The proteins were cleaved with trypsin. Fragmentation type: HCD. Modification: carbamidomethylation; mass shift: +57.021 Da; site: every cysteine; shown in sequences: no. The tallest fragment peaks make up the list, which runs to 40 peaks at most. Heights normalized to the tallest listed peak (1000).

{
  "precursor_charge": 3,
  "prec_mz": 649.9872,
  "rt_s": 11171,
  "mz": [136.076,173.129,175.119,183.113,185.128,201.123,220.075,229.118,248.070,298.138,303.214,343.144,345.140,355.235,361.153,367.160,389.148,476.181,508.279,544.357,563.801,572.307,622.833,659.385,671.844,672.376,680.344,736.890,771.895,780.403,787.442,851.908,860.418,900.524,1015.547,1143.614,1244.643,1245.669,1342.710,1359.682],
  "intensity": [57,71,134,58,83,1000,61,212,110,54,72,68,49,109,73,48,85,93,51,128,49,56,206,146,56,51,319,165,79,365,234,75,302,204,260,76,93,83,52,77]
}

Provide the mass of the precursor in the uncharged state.
1946.940 Da, i.e. (m/z − 1.00728) × 3.

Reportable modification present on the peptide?
No modification to report.

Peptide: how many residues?
It contains 16 residues.

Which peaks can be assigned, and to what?
ion	m/z
y1	175.119
a2	201.123
internal CS-CO	220.075
b2	229.118
internal CS	248.070
y2	303.214
internal DTQ	345.140
a3	361.153
b3	389.148
b4	476.181
y8++	508.279
y4	544.357
y9-NH3++	563.801
y9++	572.307
y10++	622.833
y5	659.385
y11++	680.344
y12++	736.890
y13-NH3++	771.895
y13++	780.403
y6	787.442
y14-NH3++	851.908
y14++	860.418
y7	900.524
y8	1015.547
y9	1143.614
y10	1244.643
y11	1359.682

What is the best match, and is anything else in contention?
DLCSLDTQDLQDQLKR
Reliability: 99%

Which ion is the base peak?
The peak at m/z 201.123 is the ion a2, which here means the first 2 residues (DL), charge 1+, minus CO.

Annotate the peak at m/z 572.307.
The ion at m/z 572.307 is y9++, corresponding to the last 9 residues (QDLQDQLKR), charge 2+.